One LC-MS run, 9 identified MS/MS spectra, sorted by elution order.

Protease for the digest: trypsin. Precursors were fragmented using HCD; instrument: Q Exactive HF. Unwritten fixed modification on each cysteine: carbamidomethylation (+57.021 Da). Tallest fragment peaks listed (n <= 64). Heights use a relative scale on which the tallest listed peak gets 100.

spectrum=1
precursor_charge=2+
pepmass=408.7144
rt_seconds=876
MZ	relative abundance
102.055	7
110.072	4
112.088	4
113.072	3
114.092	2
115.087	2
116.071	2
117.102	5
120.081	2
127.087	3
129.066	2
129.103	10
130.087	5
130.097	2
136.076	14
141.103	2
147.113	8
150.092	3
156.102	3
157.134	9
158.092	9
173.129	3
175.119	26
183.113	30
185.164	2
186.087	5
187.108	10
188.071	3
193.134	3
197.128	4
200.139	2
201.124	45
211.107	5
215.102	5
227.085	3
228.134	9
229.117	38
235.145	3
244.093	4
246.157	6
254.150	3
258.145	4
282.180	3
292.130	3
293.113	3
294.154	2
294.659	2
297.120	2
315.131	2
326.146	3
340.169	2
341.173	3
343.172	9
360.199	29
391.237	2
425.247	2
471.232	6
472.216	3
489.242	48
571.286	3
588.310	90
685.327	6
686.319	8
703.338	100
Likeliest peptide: LDVENAR (0.99)
PTMs: none | Calculated mass: 815.4137 Da | Matched intensity: 72% | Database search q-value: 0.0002
Ions assigned: 102.06 (imm E); 112.09 (imm R-NH3); 158.09 (y1-NH3); 175.12 (y1); 186.09 (NA internal); 187.11 (DV-CO internal); 201.12 (a2); 211.11 (b2-H2O); 215.10 (DV internal); 229.12 (b2); 244.09 (EN internal); 246.16 (y2); 294.66 (y5++); 297.12 (ENA-H2O internal); 315.13 (ENA internal); 343.17 (y3-NH3); 360.20 (y3); 471.23 (y4-H2O); 472.22 (y4-NH3); 489.24 (y4); 571.29 (y5-NH3); 588.31 (y5); 685.33 (y6-H2O); 703.34 (y6)

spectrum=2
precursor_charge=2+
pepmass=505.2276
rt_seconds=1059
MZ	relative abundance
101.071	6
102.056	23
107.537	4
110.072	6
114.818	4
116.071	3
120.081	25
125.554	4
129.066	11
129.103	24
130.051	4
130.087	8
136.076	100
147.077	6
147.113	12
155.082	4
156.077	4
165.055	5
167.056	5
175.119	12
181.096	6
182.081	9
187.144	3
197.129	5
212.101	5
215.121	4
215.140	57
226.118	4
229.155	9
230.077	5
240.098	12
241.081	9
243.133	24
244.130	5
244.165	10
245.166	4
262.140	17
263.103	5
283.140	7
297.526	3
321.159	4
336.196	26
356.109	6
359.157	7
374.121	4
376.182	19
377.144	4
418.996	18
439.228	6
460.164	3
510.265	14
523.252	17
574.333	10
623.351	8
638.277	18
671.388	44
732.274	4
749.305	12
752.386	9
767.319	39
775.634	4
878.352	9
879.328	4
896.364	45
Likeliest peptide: IEEDFNDK (0.99)
PTMs: none | Calculated mass: 1008.4400 Da | Matched intensity: 47% | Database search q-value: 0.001
Ions assigned: 102.06 (imm E); 120.08 (imm F); 129.10 (y1-H2O); 130.09 (y1-NH3); 147.11 (y1); 215.14 (a2); 243.13 (b2); 244.13 (y2-H2O); 262.14 (y2); 356.11 (EED-H2O internal); 359.16 (y3-NH3); 374.12 (EED internal); 376.18 (y3); 377.14 (DFN internal); 523.25 (y4); 638.28 (y5); 749.31 (y6-H2O); 767.32 (y6); 878.35 (y7-H2O); 879.33 (y7-NH3); 896.36 (y7)

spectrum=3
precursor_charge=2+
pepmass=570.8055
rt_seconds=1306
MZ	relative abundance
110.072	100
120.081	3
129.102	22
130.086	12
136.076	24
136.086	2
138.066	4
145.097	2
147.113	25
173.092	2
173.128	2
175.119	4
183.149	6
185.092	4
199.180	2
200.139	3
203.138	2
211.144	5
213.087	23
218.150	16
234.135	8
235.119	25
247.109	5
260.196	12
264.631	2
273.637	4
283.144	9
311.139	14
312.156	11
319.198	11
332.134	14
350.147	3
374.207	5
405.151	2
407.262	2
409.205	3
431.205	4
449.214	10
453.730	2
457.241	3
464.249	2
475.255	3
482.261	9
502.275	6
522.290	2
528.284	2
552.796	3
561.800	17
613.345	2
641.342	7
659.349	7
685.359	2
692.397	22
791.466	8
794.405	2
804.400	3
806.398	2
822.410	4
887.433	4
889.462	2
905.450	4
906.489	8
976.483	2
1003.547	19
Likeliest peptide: HPDVPIYTAK (0.99)
PTMs: none | Calculated mass: 1139.5975 Da | Matched intensity: 84% | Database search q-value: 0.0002
Ions assigned: 110.07 (imm H); 129.10 (y1-H2O); 130.09 (y1-NH3); 136.08 (imm Y); 145.10 (TA-CO internal); 147.11 (y1); 173.09 (TA internal); 183.15 (PI-CO internal); 185.09 (PD-CO internal); 200.14 (y2-H2O); 211.14 (PI internal); 213.09 (PD internal); 218.15 (y2); 235.12 (b2); 264.63 (b5-H2O++); 273.64 (b5++); 312.16 (PDV internal); 319.20 (y3); 332.13 (b3-H2O); 350.15 (b3); 374.21 (PIY internal); 409.21 (PDVP internal); 431.21 (b4-H2O); 449.21 (b4); 464.25 (y4-H2O); 475.26 (PIYT internal); 482.26 (y4); 502.28 (y9++); 522.29 (PDVPI internal); 561.80 (prec-H2O++); 641.34 (b6-H2O); 659.35 (b6); 685.36 (PDVPIY internal); 692.40 (y6); 791.47 (y7); 804.40 (b7-H2O); 822.41 (b7); 889.46 (y8-NH3); 905.45 (b8-H2O); 906.49 (y8); 976.48 (b9-H2O); 1003.55 (y9)

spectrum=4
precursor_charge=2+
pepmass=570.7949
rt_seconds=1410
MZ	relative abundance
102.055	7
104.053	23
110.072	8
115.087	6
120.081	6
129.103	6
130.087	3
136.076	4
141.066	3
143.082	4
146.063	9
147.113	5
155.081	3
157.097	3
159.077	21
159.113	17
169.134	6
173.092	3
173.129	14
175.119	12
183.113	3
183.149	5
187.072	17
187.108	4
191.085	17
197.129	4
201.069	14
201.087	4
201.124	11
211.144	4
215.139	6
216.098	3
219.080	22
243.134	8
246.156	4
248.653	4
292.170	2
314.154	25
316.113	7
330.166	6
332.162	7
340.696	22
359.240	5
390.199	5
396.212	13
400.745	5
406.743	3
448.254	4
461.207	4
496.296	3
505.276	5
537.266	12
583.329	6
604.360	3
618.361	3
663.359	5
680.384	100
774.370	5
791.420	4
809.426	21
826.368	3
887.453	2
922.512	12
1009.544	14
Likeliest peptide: MSLEPSHLAR (0.99)
PTMs: none | Calculated mass: 1139.5757 Da | Matched intensity: 67% | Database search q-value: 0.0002
Ions assigned: 102.06 (imm E); 104.05 (imm M); 110.07 (imm H); 173.13 (SL-CO internal); 175.12 (y1); 183.11 (SL-H2O internal); 191.09 (a2); 201.07 (b2-H2O); 201.12 (SL internal); 215.14 (LE-CO internal); 219.08 (b2); 243.13 (LE internal); 246.16 (y2); 292.17 (y5++); 314.15 (b3-H2O); 330.17 (SLE internal); 332.16 (b3); 340.70 (y6++); 359.24 (y3); 396.21 (y7-H2O++); 461.21 (b4); 496.30 (y4); 505.28 (y9++); 583.33 (y5); 663.36 (y6-NH3); 680.38 (y6); 791.42 (y7-H2O); 809.43 (y7); 922.51 (y8); 1009.54 (y9)

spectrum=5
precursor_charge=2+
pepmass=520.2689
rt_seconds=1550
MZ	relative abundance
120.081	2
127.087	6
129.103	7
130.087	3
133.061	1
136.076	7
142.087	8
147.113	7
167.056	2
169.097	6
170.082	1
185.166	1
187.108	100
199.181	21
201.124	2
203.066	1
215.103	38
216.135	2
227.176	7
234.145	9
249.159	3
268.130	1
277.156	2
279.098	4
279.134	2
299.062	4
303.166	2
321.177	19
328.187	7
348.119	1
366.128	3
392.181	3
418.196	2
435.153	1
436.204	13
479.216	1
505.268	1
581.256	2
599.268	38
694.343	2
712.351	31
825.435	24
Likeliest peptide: DVIIYDSSK (0.99)
PTMs: none | Calculated mass: 1038.5233 Da | Matched intensity: 91% | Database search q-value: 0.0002
Ions assigned: 129.10 (y1-H2O); 130.09 (y1-NH3); 136.08 (imm Y); 147.11 (y1); 187.11 (a2); 199.18 (II-CO internal); 203.07 (DS internal); 215.10 (b2); 216.14 (y2-H2O); 227.18 (II internal); 234.15 (y2); 249.16 (IY-CO internal); 277.16 (IY internal); 279.10 (YD internal); 303.17 (y3-H2O); 321.18 (y3); 328.19 (b3); 348.12 (YDS-H2O internal); 366.13 (YDS internal); 392.18 (IYD internal); 418.20 (y4-H2O); 436.20 (y4); 479.22 (IYDS internal); 505.27 (IIYD internal); 581.26 (y5-H2O); 599.27 (y5); 694.34 (y6-H2O); 712.35 (y6); 825.44 (y7)

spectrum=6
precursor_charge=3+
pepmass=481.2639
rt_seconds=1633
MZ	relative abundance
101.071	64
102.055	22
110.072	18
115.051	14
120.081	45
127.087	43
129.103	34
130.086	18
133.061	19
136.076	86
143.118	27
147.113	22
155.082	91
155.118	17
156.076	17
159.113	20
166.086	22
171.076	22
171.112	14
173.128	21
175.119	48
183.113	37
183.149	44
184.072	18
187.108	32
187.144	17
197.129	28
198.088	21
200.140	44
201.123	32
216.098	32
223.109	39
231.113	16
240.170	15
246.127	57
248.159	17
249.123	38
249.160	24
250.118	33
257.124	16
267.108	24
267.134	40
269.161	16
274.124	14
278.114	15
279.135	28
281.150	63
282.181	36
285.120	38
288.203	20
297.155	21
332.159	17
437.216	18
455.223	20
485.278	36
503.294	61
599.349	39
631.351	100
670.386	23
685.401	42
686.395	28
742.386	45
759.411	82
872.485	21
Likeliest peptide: GGSTIGPIQQSQIR (0.99)
PTMs: none | Calculated mass: 1440.7685 Da | Matched intensity: 26% | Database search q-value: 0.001
Ions assigned: 101.07 (imm Q); 115.05 (b2); 175.12 (y1); 184.07 (b3-H2O); 285.12 (b4-H2O); 288.20 (y2); 455.22 (b6-H2O); 485.28 (y8++); 503.29 (y4); 631.35 (y5); 742.39 (y6-NH3); 759.41 (y6)

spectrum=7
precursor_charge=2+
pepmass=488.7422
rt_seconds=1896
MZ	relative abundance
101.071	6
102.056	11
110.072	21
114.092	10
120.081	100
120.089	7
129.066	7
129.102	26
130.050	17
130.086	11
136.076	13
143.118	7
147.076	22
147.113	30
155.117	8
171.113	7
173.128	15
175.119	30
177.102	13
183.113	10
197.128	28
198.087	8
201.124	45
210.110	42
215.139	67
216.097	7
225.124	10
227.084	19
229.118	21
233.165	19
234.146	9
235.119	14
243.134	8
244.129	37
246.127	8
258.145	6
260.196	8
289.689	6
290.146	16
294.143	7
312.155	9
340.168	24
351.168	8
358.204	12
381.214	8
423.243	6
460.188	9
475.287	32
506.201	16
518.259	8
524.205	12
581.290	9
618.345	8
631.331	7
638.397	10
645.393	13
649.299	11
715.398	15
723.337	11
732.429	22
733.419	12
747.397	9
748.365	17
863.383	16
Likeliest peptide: IDVMLDDR (0.99)
PTMs: none | Calculated mass: 975.4695 Da | Matched intensity: 16% | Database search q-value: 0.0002
Ions assigned: 175.12 (y1); 201.12 (a2); 229.12 (b2); 290.15 (y2); 518.26 (y4); 649.30 (y5); 748.37 (y6); 863.38 (y7)

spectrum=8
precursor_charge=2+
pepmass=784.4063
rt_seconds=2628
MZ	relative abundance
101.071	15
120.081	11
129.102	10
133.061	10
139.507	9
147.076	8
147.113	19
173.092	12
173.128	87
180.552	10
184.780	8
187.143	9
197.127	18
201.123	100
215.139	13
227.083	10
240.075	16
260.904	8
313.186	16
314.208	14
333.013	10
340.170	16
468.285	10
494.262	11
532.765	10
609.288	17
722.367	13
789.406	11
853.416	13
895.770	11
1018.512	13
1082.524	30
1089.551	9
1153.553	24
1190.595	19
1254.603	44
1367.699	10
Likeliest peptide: TVITATQMLDSM[+15.9949]IK (0.99)
PTMs: oxidation on M12 | Calculated mass: 1566.7997 Da | Matched intensity: 71% | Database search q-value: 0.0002
Ions assigned: 101.07 (imm Q); 129.10 (y1-H2O); 147.11 (y1); 173.09 (TA internal); 173.13 (a2); 187.14 (IT-CO internal); 197.13 (IT-H2O internal); 201.12 (b2); 215.14 (IT internal); 314.21 (b3); 468.29 (b5-H2O); 494.26 (y4); 532.77 (y9-H2O++); 609.29 (y5); 722.37 (y6); 853.42 (y7); 1082.52 (y9); 1153.55 (y10); 1254.60 (y11); 1367.70 (y12)

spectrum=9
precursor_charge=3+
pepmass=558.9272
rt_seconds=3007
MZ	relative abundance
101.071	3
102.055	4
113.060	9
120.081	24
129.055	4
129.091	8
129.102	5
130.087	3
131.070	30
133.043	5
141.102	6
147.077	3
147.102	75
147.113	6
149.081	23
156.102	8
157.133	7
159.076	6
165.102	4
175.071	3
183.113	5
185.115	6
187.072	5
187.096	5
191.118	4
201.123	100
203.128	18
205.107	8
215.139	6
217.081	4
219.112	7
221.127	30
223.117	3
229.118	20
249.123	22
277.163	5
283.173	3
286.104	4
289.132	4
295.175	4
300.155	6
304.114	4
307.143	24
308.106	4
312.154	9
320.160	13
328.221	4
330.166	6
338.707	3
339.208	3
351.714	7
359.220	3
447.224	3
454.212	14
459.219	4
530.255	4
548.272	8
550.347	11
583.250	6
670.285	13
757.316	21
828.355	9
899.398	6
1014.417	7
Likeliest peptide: DITFALDAASSEFCK (0.99)
PTMs: only the fixed ones | Calculated mass: 1673.7607 Da | Matched intensity: 61% | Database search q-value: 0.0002
Ions assigned: 102.06 (imm E); 120.08 (imm F); 129.10 (y1-H2O); 130.09 (y1-NH3); 133.04 (imm C(cam)); 147.08 (SS-CO internal); 147.11 (y1); 159.08 (AS internal); 175.07 (SS internal); 187.07 (DA internal); 191.12 (FA-CO internal); 201.12 (a2); 215.14 (IT internal); 217.08 (SE internal); 219.11 (FA internal); 221.13 (TF-CO internal); 229.12 (b2); 249.12 (TF internal); 286.10 (SSE-H2O internal); 289.13 (y2-H2O); 300.16 (ALD internal); 304.11 (SSE internal); 307.14 (y2); 308.11 (FC internal); 312.15 (b3-H2O); 320.16 (TFA internal); 330.17 (b3); 447.22 (FALD internal); 454.21 (y3); 459.22 (b4-H2O); 530.26 (b5-H2O); 548.27 (b5); 583.25 (y4); 670.29 (y5); 757.32 (y6); 828.36 (y7); 899.40 (y8); 1014.42 (y9)